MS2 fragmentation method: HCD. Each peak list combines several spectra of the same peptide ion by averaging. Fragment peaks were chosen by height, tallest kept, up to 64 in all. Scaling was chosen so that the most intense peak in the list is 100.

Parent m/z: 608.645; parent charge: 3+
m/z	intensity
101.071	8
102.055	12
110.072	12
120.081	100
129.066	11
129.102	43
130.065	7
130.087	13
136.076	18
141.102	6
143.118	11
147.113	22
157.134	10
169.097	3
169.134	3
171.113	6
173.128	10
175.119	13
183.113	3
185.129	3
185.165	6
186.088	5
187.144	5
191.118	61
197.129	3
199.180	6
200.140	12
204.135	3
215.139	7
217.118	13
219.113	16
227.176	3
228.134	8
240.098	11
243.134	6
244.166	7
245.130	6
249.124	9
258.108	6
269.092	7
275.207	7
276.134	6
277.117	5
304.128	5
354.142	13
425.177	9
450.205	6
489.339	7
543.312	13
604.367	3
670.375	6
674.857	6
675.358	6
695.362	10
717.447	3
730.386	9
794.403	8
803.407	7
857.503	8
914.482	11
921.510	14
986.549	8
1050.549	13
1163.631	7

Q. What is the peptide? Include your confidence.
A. AFEQNALEGM[Oxidation]LDTLKK
Match probability: 99%

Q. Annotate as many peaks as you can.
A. 101.071 immonium Q, 102.055 immonium E, 120.081 immonium F, 129.102 y1-H2O, 130.087 y1-NH3, 147.113 y1, 157.134 internal-AL-CO, 185.129 internal-AL, 186.088 internal-NA, 187.144 internal-TL-CO, 191.118 a2, 197.129 internal-TL-H2O, 215.139 internal-TL, 219.113 b2, 240.098 internal-EQ-H2O, 243.134 internal-LE, 249.124 internal-FE-CO, 258.108 internal-EQ, 275.207 y2, 277.117 internal-FE, 489.339 y4, 604.367 y5, 674.857 y12²⁺, 675.358 y12²⁺ M+1, 717.447 y6, 794.403 y14-H2O²⁺, 803.407 y14²⁺, 857.503 y8-CH4SO, 921.510 y8, 986.549 y9-CH4SO, 1050.549 y9, 1163.631 y10